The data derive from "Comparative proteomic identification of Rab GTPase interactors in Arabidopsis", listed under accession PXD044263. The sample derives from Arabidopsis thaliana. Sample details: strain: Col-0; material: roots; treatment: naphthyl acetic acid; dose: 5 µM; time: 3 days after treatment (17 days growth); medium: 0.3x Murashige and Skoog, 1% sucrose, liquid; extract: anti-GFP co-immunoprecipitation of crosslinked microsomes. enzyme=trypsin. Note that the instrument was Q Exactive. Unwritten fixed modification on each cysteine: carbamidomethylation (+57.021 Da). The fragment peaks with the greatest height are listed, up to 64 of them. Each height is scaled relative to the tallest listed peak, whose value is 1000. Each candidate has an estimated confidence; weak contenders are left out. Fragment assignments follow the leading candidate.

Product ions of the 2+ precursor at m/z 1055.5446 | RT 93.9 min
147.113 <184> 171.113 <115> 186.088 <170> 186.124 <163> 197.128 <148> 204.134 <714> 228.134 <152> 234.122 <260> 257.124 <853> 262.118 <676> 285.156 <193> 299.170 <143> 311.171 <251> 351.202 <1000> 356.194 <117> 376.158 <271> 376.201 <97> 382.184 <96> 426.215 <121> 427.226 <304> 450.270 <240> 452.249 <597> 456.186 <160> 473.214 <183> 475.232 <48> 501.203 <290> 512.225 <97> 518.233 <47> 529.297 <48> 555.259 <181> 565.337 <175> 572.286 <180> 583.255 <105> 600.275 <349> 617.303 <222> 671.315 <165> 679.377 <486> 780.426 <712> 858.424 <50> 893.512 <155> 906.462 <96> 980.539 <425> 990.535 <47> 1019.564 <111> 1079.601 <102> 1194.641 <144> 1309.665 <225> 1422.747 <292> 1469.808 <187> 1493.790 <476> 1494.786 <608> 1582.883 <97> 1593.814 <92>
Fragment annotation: y1 at 147.113, VA internal at 171.113, AN internal at 186.088, y2-18 at 186.124, y2 at 204.134, NL internal at 228.134, NF-28 internal at 234.122, b3 at 257.124, NF internal at 262.118, NVA internal at 285.156, y3 at 351.202, NFN internal at 376.158, y4 at 452.249, NFNV internal at 475.232, b5-17 at 501.203, b5 at 518.233, y5 at 565.337, b6-17 at 600.275, b6 at 617.303, b7-17 at 671.315, y6 at 679.377, y7 at 780.426, y8 at 893.512, y9 at 980.539, y10 at 1079.601, y11 at 1194.641, y12 at 1309.665, y13 at 1422.747, y14 at 1493.790, y14 13C at 1494.786
Sequence: AANFNVALDDVSITNLTFGK (0.99)
Calculated monoisotopic mass: 2109.0742 Da
Share of listed intensity explained: 77%
Cleavages seen: 16 of 19